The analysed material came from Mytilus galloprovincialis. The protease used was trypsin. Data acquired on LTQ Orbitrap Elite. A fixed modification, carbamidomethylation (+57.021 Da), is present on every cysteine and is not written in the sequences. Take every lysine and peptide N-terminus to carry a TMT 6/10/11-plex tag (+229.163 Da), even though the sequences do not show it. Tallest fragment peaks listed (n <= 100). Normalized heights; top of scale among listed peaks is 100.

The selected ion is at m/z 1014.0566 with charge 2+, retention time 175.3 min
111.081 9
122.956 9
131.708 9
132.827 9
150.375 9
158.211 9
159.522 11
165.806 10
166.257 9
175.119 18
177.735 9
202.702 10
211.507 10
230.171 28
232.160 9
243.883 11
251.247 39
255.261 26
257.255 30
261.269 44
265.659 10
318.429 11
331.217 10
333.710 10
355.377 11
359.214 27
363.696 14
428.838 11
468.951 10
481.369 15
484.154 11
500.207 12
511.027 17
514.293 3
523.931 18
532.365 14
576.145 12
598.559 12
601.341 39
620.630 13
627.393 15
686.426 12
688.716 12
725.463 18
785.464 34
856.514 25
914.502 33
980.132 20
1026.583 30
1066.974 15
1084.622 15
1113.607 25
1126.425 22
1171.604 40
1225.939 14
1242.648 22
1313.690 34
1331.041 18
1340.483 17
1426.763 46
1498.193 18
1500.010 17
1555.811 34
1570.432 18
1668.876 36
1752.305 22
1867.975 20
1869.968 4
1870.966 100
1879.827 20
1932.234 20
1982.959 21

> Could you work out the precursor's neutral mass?
The neutral mass is 2026.099 Da, from (m/z − 1.00728) × 2.

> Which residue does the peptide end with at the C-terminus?
R, that is, arginine.

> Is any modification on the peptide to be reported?
No reportable modification.

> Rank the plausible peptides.
1. EIEIAEQEMPGVIALR | 99%

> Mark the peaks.
ion	m/z
y1	175.119
tag ion	230.171
a1	331.217
b1	359.214
b3	601.341
y7	725.463
b5	785.464
y8	856.514
b6	914.502
y10	1113.607
b8	1171.604
y11	1242.648
y12	1313.690
y13	1426.763
b12	1555.811
b13	1668.876

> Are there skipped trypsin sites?
None were missed.

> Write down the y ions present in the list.
y1, y7, y8, y10, y11, y12 and y13.